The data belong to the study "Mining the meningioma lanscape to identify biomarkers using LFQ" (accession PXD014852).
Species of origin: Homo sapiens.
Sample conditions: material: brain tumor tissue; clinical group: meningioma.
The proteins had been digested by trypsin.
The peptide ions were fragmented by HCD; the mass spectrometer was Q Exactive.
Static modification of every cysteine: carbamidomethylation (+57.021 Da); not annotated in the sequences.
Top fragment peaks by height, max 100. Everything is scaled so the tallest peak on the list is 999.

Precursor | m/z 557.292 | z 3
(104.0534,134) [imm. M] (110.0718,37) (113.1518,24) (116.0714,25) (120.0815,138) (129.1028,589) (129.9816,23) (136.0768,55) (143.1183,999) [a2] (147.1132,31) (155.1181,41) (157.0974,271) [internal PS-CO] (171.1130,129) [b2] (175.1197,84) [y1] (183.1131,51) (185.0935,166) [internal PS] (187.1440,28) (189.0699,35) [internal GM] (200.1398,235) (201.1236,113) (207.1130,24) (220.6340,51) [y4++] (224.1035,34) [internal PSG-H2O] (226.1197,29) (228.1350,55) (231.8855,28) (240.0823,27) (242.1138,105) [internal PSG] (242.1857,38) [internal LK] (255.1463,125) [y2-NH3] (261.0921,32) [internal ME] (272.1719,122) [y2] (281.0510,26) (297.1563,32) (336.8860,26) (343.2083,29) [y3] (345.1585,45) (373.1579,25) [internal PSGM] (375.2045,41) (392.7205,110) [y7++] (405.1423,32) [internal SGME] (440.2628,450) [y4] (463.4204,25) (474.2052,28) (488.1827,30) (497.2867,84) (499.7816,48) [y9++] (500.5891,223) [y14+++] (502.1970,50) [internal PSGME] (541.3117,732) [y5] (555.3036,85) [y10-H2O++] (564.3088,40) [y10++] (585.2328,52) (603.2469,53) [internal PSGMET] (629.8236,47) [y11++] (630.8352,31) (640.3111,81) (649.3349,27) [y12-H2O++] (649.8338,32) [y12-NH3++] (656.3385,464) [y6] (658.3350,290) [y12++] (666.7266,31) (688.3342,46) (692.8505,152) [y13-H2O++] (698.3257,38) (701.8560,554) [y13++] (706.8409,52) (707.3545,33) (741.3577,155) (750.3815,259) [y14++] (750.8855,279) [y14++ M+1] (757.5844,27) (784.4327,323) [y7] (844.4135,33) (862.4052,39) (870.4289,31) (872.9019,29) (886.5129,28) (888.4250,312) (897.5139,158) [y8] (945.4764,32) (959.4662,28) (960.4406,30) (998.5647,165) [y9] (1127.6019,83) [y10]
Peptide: GIPSGMETLKDTPAPR (prob. 0.99)
PTMs: none
Bond coverage: 14 of 15
Measured neutral mass: 1668.854 Da
Cleavage: one end was not made by the enzyme